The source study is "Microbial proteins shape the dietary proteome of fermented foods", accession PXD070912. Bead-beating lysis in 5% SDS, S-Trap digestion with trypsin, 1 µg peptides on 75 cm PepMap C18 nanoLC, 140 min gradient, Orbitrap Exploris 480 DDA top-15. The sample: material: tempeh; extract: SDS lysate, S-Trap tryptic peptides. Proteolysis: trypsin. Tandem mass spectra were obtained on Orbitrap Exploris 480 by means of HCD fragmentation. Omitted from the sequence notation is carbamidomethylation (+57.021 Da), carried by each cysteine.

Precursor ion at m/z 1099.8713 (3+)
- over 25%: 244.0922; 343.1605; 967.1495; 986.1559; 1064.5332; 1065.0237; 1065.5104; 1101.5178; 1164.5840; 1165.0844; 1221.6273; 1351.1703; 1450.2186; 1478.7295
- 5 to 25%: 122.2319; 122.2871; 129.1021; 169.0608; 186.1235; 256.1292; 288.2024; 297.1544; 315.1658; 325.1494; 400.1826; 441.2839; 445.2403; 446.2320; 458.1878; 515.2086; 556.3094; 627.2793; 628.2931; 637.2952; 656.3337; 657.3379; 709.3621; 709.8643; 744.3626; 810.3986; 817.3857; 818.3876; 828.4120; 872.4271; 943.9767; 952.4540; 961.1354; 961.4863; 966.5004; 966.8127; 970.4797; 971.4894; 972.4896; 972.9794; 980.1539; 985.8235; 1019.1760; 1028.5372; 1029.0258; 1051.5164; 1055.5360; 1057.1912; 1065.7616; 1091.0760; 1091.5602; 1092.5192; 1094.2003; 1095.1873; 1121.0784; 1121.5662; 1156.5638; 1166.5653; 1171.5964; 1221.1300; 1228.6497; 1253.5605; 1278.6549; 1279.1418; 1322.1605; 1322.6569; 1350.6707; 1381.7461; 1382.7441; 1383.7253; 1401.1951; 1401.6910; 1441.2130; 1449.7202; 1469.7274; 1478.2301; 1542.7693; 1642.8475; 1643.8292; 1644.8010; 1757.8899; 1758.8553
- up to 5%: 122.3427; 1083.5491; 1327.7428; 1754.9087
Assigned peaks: 129.1021 is y(1)-H2O, 169.0608 is b(2)-H2O, 244.0922 is b(3), 256.1292 is internal GPT, 315.1658 is a(4), 325.1494 is b(4)-H2O, 343.1605 is b(4), 400.1826 is b(5), 458.1878 is internal PTGSD, 515.2086 is internal QEQE, 637.2952 is b(8)-H2O, 709.3621 is y(12)++, 709.8643 is y(12)++ 13C, 952.4540 is b(11)-H2O, 966.5004 is y(8), 1055.5360 is y(18)-H2O++, 1064.5332 is y(18)++, 1094.2003 is p-NH3+++, 1121.0784 is y(19)++, 1164.5840 is y(20)++, 1165.0844 is y(20)++ 13C, 1166.5653 is b(23)++, 1221.1300 is y(21)++, 1221.6273 is y(21)++ 13C, 1278.6549 is y(22)++, 1322.1605 is y(23)++, 1322.6569 is y(23)++ 13C, 1350.6707 is y(24)++, 1351.1703 is y(24)++ 13C, 1401.1951 is y(25)++, 1401.6910 is y(25)++ 13C, 1441.2130 is y(26)-NH3++, 1449.7202 is y(26)++, 1450.2186 is y(26)++ 13C, 1469.7274 is y(27)-NH3++, 1478.2301 is y(27)++, 1478.7295 is y(27)++ 13C
Call: (+42.01)-SGGVGPTGSDISLPQEQEVGHKEPQEQHSLK, probability 0.90
Modifications: acetylation on the N-terminus
Molecular formula: C139H221N41O52
Calculated mass: 3296.5909 Da
Intensity explained: 48%
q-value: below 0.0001
Observed mass: 3296.592 Da
Residues the ladder does not order: S1-G3, P14-V19, G20-E23, P24-K31
Likely interfering peptide: AALGKDTCPITVVQSPNPNSK, 2+, precursor 1099.07. Ions: 441.2839 is b(5), 445.2403 is y(4), 556.3094 is b(6), 817.3857 is b(8)